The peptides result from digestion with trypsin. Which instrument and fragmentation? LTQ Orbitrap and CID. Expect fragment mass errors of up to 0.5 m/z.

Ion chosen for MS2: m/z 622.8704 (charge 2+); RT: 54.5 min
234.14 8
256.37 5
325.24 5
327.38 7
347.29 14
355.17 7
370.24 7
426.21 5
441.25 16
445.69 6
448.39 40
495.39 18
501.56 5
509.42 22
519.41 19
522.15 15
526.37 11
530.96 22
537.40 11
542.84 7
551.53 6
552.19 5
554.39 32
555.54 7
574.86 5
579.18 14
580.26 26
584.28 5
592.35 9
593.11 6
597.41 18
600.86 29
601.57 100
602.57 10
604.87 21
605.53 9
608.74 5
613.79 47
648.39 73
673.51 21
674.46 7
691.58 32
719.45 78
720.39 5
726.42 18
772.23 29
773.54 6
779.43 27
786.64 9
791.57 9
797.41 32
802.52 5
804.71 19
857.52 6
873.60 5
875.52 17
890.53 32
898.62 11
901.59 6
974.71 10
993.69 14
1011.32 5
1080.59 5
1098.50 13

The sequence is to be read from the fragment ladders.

The neutral mass of the precursor (m/z 622.8704, 2+) is 1243.726 Da.

y series, C-terminal residue first, counted from water plus a proton (19.018):
y2 234.14: +215.12 = possibly K/Q + S, or N + T (order not shown)
y3 347.29: +113.15 = L/I
y4 448.39: +101.10 = T
y5 519.41: +71.02 = A
y7 691.58: +172.17 = possibly A + T, or D + G (order not shown)
y8 804.71: +113.13 = L/I
y9 875.52: +70.81 = A
y10 974.71: +99.19 = V
Step from the last y ion to MH+: 270.02 = possibly N + R (order not shown)

b fragments, read from the N-terminus, starting with one proton (1.007):
b? 370.24: +369.23 = unidentified residues
b? 441.25: +71.01 = A
b? 554.39: +113.14 = L/I
b? 726.42: +172.03 = possibly A + T, or D + G (order not shown)
b? 797.41: +70.99 = A
b? 898.62: +101.21 = T
b? 1098.50: +199.88 = possibly A + E, or L/I + S, or T + V (order not shown)
(MH+ - H2O) less the final b ion: 128.22 = K/Q

Joining the ladders at b 1098.50 and y 234.14: 86.90 = S

Partial sequence: [270.02]VAL[172.03]ATLS(K/Q). Leu and Ile weigh the same, so both are written L.

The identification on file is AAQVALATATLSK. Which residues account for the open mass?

270.02: AAQ, 270.133 by calculation
172.03: AT, 172.085 by calculation
Whole peptide: calculated 1243.714 Da, measured 1243.726.

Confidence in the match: 90%
Fragment ions: 234.14 -> y2 | 347.29 -> y3 | 370.24 -> b4 | 441.25 -> b5 | 448.39 -> y4 | 519.41 -> y5 | 526.37 -> a6 | 537.40 -> b6-NH3 | 554.39 -> b6 | 555.54 -> b6 iso1 | 597.41 -> a7 | 613.79 -> parent-H2O++ | 673.51 -> y7-H2O | 691.58 -> y7 | 726.42 -> b8 | 779.43 -> b9-H2O | 797.41 -> b9 | 804.71 -> y8 | 857.52 -> y9-H2O | 875.52 -> y9 | 898.62 -> b10 | 974.71 -> y10 | 993.69 -> b11-H2O | 1080.59 -> b12-H2O | 1098.50 -> b12